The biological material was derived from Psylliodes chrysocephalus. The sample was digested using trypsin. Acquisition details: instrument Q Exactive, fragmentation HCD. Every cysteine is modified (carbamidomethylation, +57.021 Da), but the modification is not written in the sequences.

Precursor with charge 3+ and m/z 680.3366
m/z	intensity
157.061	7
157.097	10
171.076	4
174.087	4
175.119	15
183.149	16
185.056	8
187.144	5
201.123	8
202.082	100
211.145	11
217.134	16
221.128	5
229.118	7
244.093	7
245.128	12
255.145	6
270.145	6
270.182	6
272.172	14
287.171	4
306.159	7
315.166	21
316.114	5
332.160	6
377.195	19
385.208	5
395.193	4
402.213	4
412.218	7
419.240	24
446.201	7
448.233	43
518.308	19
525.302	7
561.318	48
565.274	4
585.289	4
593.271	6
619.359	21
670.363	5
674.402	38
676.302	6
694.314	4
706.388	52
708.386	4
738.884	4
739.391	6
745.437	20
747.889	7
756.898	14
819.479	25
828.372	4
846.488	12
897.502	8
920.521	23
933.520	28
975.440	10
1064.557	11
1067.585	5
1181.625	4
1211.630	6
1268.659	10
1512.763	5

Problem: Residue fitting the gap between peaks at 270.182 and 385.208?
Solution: Here the gap is 115.026, a match for aspartate (D) with its residue mass of 115.027.

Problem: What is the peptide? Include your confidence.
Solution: GVIDAEDQFMSTAILAAMR
Est. probability: 99%

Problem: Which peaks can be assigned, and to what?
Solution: 175.119 y1+ | 306.159 y2+ | 377.195 y3+ | 448.233 y4+ | 561.318 y5+ | 674.402 y6+ | 745.437 y7+ | 846.488 y8+ | 933.520 y9+ | 1064.557 y10+ | 1211.630 y11+ | 157.097 b2+ | 270.182 b3+ | 385.208 b4+ | 585.289 b6+ | 828.372 b8+ | 975.440 b9+ | 316.114 internal-DAE
Likely interfering peptide: SNLPLPFSNFTLSTVFPR [z=3] - 202.082 b2+ | 272.172 y2+ | 315.166 b3+ | 412.218 b4+ | 419.240 y3+ | 518.308 y4+ | 525.302 b5+ | 619.359 y5+ | 706.388 y6+ | 920.521 y8+ | 1067.585 y9+ | 1181.625 y10+ | 1268.659 y11+